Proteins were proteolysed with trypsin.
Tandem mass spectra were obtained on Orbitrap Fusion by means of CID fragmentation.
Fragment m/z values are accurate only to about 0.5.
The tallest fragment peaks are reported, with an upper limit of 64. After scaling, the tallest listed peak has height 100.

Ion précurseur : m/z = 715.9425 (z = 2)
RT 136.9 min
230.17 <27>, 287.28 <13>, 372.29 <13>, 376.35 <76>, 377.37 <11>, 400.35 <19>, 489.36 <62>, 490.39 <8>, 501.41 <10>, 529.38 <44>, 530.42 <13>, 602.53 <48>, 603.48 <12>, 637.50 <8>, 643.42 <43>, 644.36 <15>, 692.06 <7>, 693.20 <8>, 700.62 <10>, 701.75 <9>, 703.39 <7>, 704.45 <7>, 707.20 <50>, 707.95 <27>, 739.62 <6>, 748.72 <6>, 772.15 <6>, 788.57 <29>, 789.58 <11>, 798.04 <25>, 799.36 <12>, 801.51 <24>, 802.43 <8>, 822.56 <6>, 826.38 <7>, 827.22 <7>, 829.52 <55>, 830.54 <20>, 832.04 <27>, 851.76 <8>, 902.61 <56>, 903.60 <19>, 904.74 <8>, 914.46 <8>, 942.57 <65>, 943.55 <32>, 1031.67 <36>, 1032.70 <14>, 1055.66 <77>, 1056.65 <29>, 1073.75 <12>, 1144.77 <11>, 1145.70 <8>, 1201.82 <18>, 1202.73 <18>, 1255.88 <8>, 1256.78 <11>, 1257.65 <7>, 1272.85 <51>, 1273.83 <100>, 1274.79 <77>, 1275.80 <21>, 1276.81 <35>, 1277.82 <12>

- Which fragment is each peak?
  b1	287.28
a2	372.29
y1	376.35
y1 iso1	377.37
b2	400.35
y2	489.36
y2 iso1	490.39
a3	501.41
b3	529.38
b3 iso1	530.42
y3	602.53
y3 iso1	603.48
b4	643.42
b4 iso1	644.36
precursor-H2O²⁺	707.20
y4	788.57
y4 iso1	789.58
a5	801.51
b5	829.52
b5 iso1	830.54
y5	902.61
y5 iso1	903.60
b6	942.57
b6 iso1	943.55
y6	1031.67
y6 iso1	1032.70
b7	1055.66
b7 iso1	1056.65
y7	1144.77
y7 iso1	1145.70

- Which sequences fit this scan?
  1. (tmt)-GLENWLLK(tmt) (99%)

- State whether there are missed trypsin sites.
  The peptide contains none.